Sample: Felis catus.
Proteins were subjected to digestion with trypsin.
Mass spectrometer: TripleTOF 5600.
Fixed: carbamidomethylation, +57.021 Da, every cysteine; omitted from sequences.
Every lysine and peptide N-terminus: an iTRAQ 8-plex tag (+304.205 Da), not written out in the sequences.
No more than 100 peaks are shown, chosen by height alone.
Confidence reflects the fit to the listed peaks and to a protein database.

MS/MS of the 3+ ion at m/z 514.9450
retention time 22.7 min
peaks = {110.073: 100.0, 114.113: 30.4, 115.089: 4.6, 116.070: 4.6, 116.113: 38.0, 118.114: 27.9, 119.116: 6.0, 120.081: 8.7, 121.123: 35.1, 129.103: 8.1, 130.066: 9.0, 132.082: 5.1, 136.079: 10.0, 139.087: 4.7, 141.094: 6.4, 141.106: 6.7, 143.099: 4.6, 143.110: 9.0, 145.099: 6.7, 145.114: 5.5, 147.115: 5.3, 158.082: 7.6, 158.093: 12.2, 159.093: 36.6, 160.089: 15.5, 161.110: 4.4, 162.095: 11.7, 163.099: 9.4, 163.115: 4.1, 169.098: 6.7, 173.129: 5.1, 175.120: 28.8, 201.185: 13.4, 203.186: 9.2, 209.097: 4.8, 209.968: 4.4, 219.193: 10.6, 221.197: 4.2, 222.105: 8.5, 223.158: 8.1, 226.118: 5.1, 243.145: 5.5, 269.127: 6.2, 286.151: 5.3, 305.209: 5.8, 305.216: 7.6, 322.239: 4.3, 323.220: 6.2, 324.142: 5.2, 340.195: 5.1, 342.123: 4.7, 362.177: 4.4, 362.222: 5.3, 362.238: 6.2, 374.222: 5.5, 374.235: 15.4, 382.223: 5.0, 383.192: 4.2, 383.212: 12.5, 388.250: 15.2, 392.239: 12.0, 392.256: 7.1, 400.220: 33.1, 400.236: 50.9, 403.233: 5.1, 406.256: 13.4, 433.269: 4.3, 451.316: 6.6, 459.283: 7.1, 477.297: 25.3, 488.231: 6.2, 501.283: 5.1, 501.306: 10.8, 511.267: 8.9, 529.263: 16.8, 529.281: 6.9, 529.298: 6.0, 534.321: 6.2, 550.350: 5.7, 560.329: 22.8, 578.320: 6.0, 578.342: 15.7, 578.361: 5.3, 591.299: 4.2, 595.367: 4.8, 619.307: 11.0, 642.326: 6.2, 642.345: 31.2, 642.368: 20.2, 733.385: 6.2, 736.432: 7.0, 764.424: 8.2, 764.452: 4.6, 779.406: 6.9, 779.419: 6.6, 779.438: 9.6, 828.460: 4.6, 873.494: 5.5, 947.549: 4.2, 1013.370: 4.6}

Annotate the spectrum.
| m/z | ion |
|---|---|
| 110.073 | H immonium |
| 400.236 | y4 |
| 116.113 | reporter |
| 159.093 | W immonium |
| 114.113 | reporter |
| 175.120 | y1 |
| 118.114 | reporter |
| 477.297 | b2 |
| 560.329 | b3-H2O |
| 642.368 | y6 |
| 578.342 | b3 |
| 406.256 | b1 |
| 383.212 | y4-NH3 |
| 158.093 | y1-NH3 |
| 511.267 | y5-H2O |
| 764.424 | b4 |
| 305.216 | tag ion |
| 459.283 | b2-H2O |
| 736.432 | a4 |
| 529.281 | y5 |
| 779.419 | y7 |
| 119.116 | reporter |
| 550.350 | a3 |
| 286.151 | y3-NH3 |
| 226.118 | internal PAG |
| 382.223 | y4-H2O |

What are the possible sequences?
* TATWHLEPAGR	99%

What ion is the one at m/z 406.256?
Ion b1 is the peak at m/z 406.256: the first residue (T), charge 1+.